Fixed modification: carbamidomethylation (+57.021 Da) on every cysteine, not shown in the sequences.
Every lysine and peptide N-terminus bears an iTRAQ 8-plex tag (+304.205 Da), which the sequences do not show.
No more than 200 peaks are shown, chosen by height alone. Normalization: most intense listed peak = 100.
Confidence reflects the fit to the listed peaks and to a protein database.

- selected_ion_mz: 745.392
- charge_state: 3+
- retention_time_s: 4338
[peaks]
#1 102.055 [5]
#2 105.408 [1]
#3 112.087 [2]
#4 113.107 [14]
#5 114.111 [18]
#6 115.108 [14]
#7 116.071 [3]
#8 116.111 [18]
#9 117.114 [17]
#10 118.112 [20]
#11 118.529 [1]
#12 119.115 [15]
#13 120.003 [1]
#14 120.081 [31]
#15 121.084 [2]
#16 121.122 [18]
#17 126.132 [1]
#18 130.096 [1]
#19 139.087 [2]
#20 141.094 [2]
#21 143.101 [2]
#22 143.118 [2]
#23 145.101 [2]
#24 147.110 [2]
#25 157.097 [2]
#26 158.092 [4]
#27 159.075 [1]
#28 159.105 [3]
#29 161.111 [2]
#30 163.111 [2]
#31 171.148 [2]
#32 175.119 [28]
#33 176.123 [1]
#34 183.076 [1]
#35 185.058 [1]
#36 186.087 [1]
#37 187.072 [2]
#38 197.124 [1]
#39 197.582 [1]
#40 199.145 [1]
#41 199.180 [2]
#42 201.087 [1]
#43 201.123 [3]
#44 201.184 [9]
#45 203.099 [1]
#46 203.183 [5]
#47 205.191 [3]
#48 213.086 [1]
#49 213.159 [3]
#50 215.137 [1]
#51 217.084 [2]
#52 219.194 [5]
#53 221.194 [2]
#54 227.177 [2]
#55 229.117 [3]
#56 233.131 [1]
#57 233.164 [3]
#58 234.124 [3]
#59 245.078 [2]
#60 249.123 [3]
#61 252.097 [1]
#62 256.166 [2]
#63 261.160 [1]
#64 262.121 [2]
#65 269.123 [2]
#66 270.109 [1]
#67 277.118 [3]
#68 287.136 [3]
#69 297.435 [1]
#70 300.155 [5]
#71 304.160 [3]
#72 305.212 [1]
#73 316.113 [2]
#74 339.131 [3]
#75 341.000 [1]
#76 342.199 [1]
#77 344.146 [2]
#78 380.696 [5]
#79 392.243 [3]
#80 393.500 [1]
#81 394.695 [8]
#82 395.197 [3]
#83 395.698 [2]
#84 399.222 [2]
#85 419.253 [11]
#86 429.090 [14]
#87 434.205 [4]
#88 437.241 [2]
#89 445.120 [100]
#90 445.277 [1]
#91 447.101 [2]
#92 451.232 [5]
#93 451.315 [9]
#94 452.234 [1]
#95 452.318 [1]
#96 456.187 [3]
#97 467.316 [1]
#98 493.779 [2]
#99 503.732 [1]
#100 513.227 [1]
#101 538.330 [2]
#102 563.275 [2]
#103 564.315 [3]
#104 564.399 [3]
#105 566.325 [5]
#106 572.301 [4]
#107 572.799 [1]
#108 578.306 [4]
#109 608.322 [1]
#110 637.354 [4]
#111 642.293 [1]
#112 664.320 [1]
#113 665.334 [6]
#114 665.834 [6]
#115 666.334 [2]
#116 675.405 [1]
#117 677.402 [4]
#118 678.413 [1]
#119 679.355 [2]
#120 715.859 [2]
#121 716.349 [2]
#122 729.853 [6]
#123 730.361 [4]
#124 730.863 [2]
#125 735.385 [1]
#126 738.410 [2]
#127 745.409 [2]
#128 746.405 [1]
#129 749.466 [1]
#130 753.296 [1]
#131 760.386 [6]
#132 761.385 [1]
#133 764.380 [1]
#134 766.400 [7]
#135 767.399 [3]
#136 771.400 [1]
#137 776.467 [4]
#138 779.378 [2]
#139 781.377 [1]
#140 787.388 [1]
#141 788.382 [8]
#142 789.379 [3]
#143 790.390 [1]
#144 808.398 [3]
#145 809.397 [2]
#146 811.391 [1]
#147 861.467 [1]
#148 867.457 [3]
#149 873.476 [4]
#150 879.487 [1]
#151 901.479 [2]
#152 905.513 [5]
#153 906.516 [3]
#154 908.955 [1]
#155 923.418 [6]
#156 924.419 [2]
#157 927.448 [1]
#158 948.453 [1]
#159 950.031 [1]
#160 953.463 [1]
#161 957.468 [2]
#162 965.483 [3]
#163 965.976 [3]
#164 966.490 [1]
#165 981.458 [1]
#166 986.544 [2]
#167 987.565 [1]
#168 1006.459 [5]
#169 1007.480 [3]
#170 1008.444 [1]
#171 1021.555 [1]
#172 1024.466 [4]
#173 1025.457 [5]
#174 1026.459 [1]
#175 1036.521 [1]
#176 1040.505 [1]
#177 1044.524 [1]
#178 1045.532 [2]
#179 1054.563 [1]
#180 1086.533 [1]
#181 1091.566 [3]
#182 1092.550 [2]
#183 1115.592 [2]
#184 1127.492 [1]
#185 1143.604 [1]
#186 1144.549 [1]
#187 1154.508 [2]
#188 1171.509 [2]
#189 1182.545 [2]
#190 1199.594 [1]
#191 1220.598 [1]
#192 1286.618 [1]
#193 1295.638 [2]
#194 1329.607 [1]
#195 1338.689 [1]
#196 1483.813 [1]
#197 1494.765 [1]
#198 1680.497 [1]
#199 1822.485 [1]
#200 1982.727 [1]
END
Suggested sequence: NFAEIIEADEVLLFER plus a sodium ion in place of a proton (+21.982 Da), site not determined
Match probability: 90%
Precursor neutral mass: 2233.154 Da
Peaks accounted for: 102.055 is Imm-E | 112.087 is Imm-R-NH3 | 113.107 is reporter ion | 114.111 is reporter ion | 115.108 is reporter ion | 116.111 is reporter ion | 117.114 is reporter ion | 118.112 is reporter ion | 119.115 is reporter ion | 121.122 is reporter ion | 158.092 is y1-NH3 | 175.119 is y1 | 176.123 is y1 13C | 287.136 is y2-NH3 | 304.160 is y2 | 305.212 is intact tag | 316.113 is int. EAD | 342.199 is int. EVL | 344.146 is int. DEV | 419.253 is b1 | 434.205 is y3-NH3 | 451.232 is y3 | 452.234 is y3 13C | 538.330 is a2 | 564.315 is y4 | 566.325 is b2 | 637.354 is b3 | 677.402 is y5 | 678.413 is y5 13C | 760.386 is a4 | 761.385 is a4 13C | 776.467 is y6 | 788.382 is b4 | 789.379 is b4 13C | 790.390 is b4 13C2 | 873.476 is a5 | 901.479 is b5 | 905.513 is y7 | 906.516 is y7 13C | 1091.566 is y9 | 1115.592 is a7 | 1143.604 is b7 | 1220.598 is y10

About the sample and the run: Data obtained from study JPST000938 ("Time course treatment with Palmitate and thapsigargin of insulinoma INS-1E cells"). Sample: Rattus rattus. Sample details: material: INS-1E insulinoma cells; strain: INS-1E. Cleavage enzyme: trypsin. The spectra come from LTQ Orbitrap Velos, and fragmentation was by HCD.